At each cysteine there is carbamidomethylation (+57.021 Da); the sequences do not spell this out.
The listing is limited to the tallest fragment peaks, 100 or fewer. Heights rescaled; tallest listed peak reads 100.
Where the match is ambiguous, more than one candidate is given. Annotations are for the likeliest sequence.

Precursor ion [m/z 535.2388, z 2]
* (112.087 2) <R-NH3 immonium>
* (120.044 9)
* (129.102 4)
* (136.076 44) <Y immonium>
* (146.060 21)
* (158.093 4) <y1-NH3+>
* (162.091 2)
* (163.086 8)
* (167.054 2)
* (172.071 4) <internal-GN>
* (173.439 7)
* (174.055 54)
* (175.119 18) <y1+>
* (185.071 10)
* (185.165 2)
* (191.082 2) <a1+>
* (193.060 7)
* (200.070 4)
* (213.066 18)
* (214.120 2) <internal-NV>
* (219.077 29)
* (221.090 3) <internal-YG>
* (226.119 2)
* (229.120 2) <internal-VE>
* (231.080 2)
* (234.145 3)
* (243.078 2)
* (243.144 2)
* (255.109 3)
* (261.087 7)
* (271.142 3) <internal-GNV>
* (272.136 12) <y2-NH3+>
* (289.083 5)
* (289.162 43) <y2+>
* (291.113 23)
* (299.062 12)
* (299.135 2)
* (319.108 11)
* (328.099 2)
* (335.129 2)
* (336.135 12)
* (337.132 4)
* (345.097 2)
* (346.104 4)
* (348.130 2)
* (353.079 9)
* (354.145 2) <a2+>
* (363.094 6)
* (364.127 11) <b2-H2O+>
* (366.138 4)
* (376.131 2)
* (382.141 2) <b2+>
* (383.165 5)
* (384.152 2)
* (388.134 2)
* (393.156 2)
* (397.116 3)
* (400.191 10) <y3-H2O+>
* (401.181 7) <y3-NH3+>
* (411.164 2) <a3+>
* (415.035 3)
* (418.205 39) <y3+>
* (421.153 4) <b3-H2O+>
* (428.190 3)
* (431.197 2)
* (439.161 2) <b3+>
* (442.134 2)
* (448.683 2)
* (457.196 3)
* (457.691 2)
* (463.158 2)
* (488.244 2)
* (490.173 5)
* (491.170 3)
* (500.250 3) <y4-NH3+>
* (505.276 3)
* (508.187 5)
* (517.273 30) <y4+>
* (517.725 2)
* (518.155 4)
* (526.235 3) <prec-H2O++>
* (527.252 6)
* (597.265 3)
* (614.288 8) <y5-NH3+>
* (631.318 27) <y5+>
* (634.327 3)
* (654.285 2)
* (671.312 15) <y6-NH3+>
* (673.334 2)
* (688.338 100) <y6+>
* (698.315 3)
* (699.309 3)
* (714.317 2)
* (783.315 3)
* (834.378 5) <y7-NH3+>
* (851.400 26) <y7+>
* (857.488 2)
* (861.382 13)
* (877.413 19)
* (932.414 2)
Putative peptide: W(diox)YGNVENR - 0.90
Molecular formula: C46H64N14O16
Precursor mass error: +0.5 ppm
Cleavages seen: 7 of 7
Source protein: Major outer membrane protein (HMPREF0397_1003, D5RCR8)
Location: 66-73
Protein's organism: Fusobacterium nucleatum
Neutral mass: 1068.463 Da
Residues the ladder does not order: none

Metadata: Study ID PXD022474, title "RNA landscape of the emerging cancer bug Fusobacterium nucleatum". The biological material was derived from Fusobacterium nucleatum subsp. nucleatum ATCC 23726. Sample conditions: strain: ATCC 23726. Enzyme used for proteolysis: trypsin. How were the spectra acquired? On Orbitrap Fusion, using HCD.